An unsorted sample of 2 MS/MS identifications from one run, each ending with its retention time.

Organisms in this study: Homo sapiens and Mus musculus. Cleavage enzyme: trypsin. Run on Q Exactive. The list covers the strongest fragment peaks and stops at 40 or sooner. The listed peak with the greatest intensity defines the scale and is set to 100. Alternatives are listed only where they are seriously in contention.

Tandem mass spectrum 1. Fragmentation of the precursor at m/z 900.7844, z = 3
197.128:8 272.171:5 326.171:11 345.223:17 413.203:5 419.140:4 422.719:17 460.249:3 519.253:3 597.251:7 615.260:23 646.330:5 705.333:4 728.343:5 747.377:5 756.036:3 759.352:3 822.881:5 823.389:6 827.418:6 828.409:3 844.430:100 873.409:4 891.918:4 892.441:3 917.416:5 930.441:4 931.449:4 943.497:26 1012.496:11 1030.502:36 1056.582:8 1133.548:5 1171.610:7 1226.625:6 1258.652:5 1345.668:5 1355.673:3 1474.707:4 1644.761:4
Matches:
1. TKVEN[Deamidated]GEGTIPVESSDIVPTWDGIR 90%
Peak assignments:
- y7, 844.430
- b10, 1030.502
- y8, 943.497
- int PVESSD, 615.260
- y7^2, 422.719
- y3, 345.223
- int PVE, 326.171
- b10-H2O, 1012.496
- y9, 1056.582
- int PV, 197.128
- y10, 1171.610
- b16^2+i, 823.389
- b12, 1226.625
- b9, 917.416
- y11, 1258.652
- y5, 646.330
- y12, 1345.668
- y6, 747.377
- b16^2, 822.881
- int PVES, 413.203
- b16, 1644.761
- int ESSD, 419.140
- y13, 1474.707
- b13, 1355.673
- b7, 759.352
- y4, 460.249
tR = 122.7 min

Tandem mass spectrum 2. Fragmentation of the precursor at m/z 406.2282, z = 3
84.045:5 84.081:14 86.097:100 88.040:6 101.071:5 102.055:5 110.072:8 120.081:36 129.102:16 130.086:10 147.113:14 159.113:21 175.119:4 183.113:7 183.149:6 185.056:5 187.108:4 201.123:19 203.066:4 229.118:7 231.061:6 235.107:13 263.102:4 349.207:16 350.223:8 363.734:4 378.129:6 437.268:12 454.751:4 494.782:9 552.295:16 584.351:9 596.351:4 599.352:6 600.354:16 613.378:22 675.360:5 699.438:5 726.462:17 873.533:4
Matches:
1. LDN[Deamidated]FINRPVK 99%
Peak assignments:
- Imm-L/I, 86.097
- Imm-F, 120.081
- y5, 613.378
- a2, 201.123
- y6, 726.462
- y9^2, 552.295
- y1-H2O, 129.102
- Imm-K-NH3, 84.081
- y1, 147.113
- int N[Deamidated]F-CO, 235.107
- y7^2, 437.268
- y1-NH3, 130.086
- y8^2, 494.782
- b2, 229.118
- int DN[Deamidated], 231.061
- int DN[Deamidated]F, 378.129
- Imm-D, 88.040
- int N[Deamidated]F, 263.102
- int DN[Deamidated]-CO, 203.066
- y7, 873.533
- y6^2, 363.734
- y5-NH3, 596.351
tR = 66.5 min